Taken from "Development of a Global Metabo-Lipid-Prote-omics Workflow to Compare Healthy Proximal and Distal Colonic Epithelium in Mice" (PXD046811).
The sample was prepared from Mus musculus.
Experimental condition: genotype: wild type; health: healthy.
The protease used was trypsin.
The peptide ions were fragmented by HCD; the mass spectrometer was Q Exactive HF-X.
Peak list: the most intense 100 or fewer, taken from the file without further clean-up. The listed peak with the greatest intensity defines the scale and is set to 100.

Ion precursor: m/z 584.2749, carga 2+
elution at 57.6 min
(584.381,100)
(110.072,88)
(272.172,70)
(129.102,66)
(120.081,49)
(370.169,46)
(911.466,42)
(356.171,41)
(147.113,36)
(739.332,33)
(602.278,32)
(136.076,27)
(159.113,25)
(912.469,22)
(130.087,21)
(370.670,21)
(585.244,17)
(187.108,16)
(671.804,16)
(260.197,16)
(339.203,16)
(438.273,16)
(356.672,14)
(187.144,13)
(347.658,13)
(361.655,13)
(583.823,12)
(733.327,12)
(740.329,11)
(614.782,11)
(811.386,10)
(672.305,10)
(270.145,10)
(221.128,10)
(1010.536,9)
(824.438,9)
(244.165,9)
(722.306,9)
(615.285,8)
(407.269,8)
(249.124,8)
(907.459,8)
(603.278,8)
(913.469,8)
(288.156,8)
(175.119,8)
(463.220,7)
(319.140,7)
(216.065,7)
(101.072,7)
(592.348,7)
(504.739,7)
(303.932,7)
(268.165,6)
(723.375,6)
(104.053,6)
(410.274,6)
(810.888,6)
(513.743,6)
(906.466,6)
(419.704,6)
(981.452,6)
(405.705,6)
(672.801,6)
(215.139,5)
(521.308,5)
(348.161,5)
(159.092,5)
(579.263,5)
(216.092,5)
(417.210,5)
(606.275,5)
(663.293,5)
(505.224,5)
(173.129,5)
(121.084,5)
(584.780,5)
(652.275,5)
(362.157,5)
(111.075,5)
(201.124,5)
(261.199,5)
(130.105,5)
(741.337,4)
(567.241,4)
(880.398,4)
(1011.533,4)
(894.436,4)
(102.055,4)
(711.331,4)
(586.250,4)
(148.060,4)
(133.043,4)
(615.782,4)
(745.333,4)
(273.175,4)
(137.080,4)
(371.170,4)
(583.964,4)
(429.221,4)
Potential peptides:
1. SVTFMGTGDPR, probability 99%
Modified residues: none
Calculated mass: 1166.5390 Da
Matched intensity: 21%
Taxon: Mus musculus
Observed mass: 1166.535 Da
Peak identities: 272.17 is y2; 120.08 is imm. F; 370.17 is y3-NH3; 159.11 is a2; 187.11 is b2; 733.33 is y7; 270.15 is b3-H2O; 288.16 is b3; 175.12 is y1; 104.05 is imm. M; 981.45 is y9; 417.21 is b4-H2O; 121.08 is imm. F isotope; 880.40 is y8; 273.18 is y2 isotope; 371.17 is y3-NH3 isotope